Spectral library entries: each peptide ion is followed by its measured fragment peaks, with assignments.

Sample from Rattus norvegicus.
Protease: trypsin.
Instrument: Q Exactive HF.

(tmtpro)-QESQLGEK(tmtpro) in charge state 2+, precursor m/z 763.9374
179.169:118
230.170:653
232.177:211
233.180:456
305.214:557 [tag ion]
323.225:134
388.288:226
405.278:212 [a1]
433.272:933 [b1]
451.319:981 [y1]
534.321:174 [a2]
562.315:811 [b2]
580.362:348 [y2]
637.383:1730 [y3]
649.347:610 [b3]
666.373:141
749.410:406 [a4]
750.467:1014 [y4]
754.931:276 [p-H2O++]
759.395:212 [b4-H2O]
777.405:1549 [b4]
808.432:136
861.499:141 [y5-NH3]
862.494:299 [a5]
878.525:301 [y5]
890.489:1366 [b5]
947.509:504 [b6]
965.558:861 [y6]
1048.561:190 [a7]
1061.520:105
1076.552:1001 [b7]
1094.602:753 [y7]
1133.555:186
1141.580:172
1204.634:140
1206.591:111
1222.659:408
1294.693:506
1297.704:396
1335.704:146
1339.714:111
1347.720:138
1348.709:789
1351.719:1087
1365.728:6934
1369.741:5376
1395.729:351
1509.840:422
1526.865:10000 [p]
Match confidence: secure, 99%

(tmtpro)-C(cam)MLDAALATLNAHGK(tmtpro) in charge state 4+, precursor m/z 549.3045
110.071:1656 [imm H]
115.086:209
116.016:250
120.081:2206
136.076:1183
157.133:883 [AL-CO internal]
159.076:462 [DA-CO internal]
173.092:259 [AT internal]
185.128:678 [AL internal]
187.071:704 [DA internal]
187.144:322 [TL-CO internal]
209.103:252 [AH internal]
215.139:213 [TL internal]
228.134:283 [LN internal]
229.118:1414 [LD internal]
230.170:467
233.126:317
233.180:379
256.165:334 [AAL internal]
258.108:774 [DAA internal]
268.165:562 [LAT-H2O internal]
286.176:447 [LAT internal]
300.155:244 [LDA internal]
305.214:950 [tag ion]
322.208:226
322.241:308
323.224:379
329.182:353 [TLN internal]
339.202:234
348.256:363
360.159:511 [MLD internal]
371.192:261 [LDAA internal]
374.236:384
388.289:663
400.219:410 [ATLN internal]
407.231:286 [y5-NH3++]
418.298:493
419.257:329
437.250:432 [a1]
440.283:282
451.320:3015 [y1]
464.242:395
465.245:7381 [b1]
471.255:334
484.262:659
505.277:328
507.338:362
508.341:6025 [y2]
521.349:252
532.341:306
564.403:583
568.290:1010 [a2]
580.320:338
584.337:219
595.282:556
596.285:10000 [b2]
608.314:286
615.378:259
633.389:573
643.410:572
644.399:238
645.400:6288 [y3]
655.381:253
681.375:225 [a3]
709.369:2635 [b3]
716.437:2197 [y4]
721.456:257
778.418:234
778.478:248
780.455:395
806.473:1224
823.393:352
824.396:8551 [b4]
830.480:2757 [y5]
841.447:229
884.478:580
895.433:3297 [b5]
919.558:573
938.479:366 [a6]
943.564:1625 [y6]
948.460:329 [b6-H2O]
955.512:570
958.523:511
966.470:2875 [b6]
1025.598:286
1044.611:3107 [y7]
1068.598:552
1071.609:380
1097.630:1057 [y8-H2O]
1115.648:4783 [y8]
1139.634:274
1210.718:745 [y9-H2O]
1228.734:2937 [y9]
1282.747:271 [y10-NH3]
1299.767:1200 [y10]
1327.706:228
1352.794:217 [y11-H2O]
1370.807:497 [y11]
1467.815:330 [y12-H2O]
1485.834:703 [y12]
Match confidence: secure, 99%

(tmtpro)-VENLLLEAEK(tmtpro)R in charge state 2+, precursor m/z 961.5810
110.071:179
120.081:114
138.055:869
144.065:129
168.065:232
175.119:324 [y1]
186.076:226
204.087:666
230.170:330
232.177:132
233.180:234
305.214:365 [tag ion]
323.225:300
348.257:151
376.288:211 [a1]
388.288:104
404.282:469 [b1]
433.273:323
451.320:209
533.326:214 [b2]
580.341:351
607.421:544 [y2]
647.368:266 [b3]
665.431:109
693.425:276
732.458:104
780.457:149
807.501:402 [y4]
811.442:129
861.524:1377
873.538:282 [b5]
883.532:108
931.569:115
936.543:242 [y5]
952.576:201 [p-H2O++]
986.621:212 [b6]
1004.502:135
1049.627:390 [y6]
1115.663:180 [b7]
1162.713:364 [y7]
1275.797:155 [y8]
1315.743:168 [b9]
1389.839:334 [y9]
1518.881:673 [y10]
1518.894:402
1587.918:130
1617.957:126
1689.990:230
1692.997:244
1744.000:426
1747.013:620
1761.022:2491
1764.032:4348
1790.021:417
1794.032:146
1904.128:927
1921.158:10000
1984.970:157
Match confidence: secure, 99%